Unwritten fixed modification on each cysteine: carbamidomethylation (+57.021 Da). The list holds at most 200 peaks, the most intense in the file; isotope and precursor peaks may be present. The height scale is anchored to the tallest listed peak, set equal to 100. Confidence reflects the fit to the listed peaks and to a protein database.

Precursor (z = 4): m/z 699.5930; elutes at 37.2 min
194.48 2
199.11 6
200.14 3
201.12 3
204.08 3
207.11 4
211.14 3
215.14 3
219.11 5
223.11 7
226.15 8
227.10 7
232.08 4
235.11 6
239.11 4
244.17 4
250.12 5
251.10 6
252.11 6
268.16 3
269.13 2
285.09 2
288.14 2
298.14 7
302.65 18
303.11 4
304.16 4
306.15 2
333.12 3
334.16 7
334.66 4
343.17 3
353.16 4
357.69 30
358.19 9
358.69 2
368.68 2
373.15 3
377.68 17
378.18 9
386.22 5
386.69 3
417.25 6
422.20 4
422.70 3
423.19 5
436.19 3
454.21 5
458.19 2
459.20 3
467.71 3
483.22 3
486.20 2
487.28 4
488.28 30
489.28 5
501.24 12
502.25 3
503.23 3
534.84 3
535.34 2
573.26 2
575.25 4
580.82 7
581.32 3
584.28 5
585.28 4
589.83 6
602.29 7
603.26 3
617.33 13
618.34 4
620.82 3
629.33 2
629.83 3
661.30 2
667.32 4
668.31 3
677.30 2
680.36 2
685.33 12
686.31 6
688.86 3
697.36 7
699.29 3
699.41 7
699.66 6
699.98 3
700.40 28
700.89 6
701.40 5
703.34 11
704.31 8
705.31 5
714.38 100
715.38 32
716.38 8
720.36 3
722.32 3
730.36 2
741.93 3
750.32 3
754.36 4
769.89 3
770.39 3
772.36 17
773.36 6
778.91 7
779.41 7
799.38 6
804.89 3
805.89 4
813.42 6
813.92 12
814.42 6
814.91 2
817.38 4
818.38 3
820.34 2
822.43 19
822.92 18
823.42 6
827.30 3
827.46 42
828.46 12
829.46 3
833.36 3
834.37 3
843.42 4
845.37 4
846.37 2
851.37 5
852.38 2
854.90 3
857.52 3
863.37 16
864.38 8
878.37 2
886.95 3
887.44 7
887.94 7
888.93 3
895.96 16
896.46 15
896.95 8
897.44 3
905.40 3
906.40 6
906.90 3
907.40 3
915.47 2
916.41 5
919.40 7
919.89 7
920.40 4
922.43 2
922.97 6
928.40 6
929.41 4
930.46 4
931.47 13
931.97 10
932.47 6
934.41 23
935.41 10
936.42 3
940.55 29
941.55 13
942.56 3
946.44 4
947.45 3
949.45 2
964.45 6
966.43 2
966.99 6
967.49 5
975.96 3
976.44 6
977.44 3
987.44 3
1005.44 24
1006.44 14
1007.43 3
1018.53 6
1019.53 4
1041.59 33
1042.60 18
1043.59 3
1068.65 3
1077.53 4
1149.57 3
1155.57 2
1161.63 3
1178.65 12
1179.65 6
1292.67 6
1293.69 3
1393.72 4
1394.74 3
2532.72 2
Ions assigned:
y2+	304.16
y3+	417.25
y4+	488.28
y5+	617.33
y6+	714.38
y6++	357.69
y7+	827.46
y8+	940.55
y9+	1041.59
y10+	1178.65
y10++	589.83
y13++	778.91
y14++	822.43
y15++	895.96
y16++	931.47
y17++	966.99
b2+	200.14
b3+	386.22
b4+	501.24
b5+	602.29
b6+	703.34
b7+	863.37
b8+	934.41
b8++	467.71
b9+	1005.44
b9++	503.23
b16++	928.40
y10-NH3+	1161.63
y10-H2O++	580.82
y12-NH3++	688.86
y13-H2O++	769.89
y14-H2O++	813.42
y14-NH3++	813.92
y15-H2O++	886.95
y15-NH3++	887.44
y16-NH3++	922.97
b5-H2O+	584.28
b6-H2O+	685.33
b6-NH3+	686.31
b6-H2O++	343.17
b7-H2O++	423.19
b8-H2O+	916.41
b9-H2O+	987.44
b16-H2O++	919.40
b17-NH3++	976.44
int. PE-CO	199.11
int. CA-CO	204.08
int. FS-CO	207.11
int. LP	211.14
int. TI	215.14
int. AF	219.11
int. SY-CO	223.11
int. PE	227.10
int. CA	232.08
int. FS	235.11
int. HT	239.11
int. SY	251.10
int. NH	252.11
int. AFS-H2O	288.14
int. PEA	298.14
int. CAA	303.11
int. AFS	306.15
int. TCA	333.12
int. TNH	353.16
int. AWD	373.15
int. TNHT	454.21
y6++ 13C	358.19
y6++ 13C2	358.69
y4+ 13C	489.28
b4+ 13C	502.25
y10-H2O++ 13C	581.32
b5-H2O+ 13C	585.28
y5+ 13C	618.34
y6+ 13C	715.38
y6+ 13C2	716.38
y13-H2O++ 13C	770.39
y13++ 13C	779.41
y14-NH3++ 13C	814.42
y14++ 13C	822.92
y14++ 13C2	823.42
y7+ 13C	828.46
b7+ 13C	864.38
y15-NH3++ 13C	887.94
y15++ 13C	896.46
y15++ 13C2	896.95
y16++ 13C	931.97
y16++ 13C2	932.47
b8+ 13C	935.41
b8+ 13C2	936.42
y8+ 13C	941.55
y8+ 13C2	942.56
y17++ 13C	967.49
b9+ 13C	1006.44
y9+ 13C	1042.60
y10+ 13C	1179.65
Match: KAWDTTCAAFSYTNHTILPEALER
How sure: 0.99
Other contenders: none
Mods: only the fixed ones | Calculated monoisotopic mass: 2794.3385 Da | Intensity explained: 68% | Bond coverage: 19 of 23 | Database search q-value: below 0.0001 | Source protein: Alpha-1,4 glucan phosphorylase (EmuJ_000501500, A0A068XZS0) | Measured neutral mass: 2794.343 Da

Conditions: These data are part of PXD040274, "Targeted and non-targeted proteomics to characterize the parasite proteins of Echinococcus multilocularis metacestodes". Sampled organism(s): Echinococcus multilocularis. Sample details: material: metacestode vesicle tissue; method: nanoLC C18, Q Exactive, data-dependent label-free. Proteins were digested with trypsin. The fragmentation method was HCD.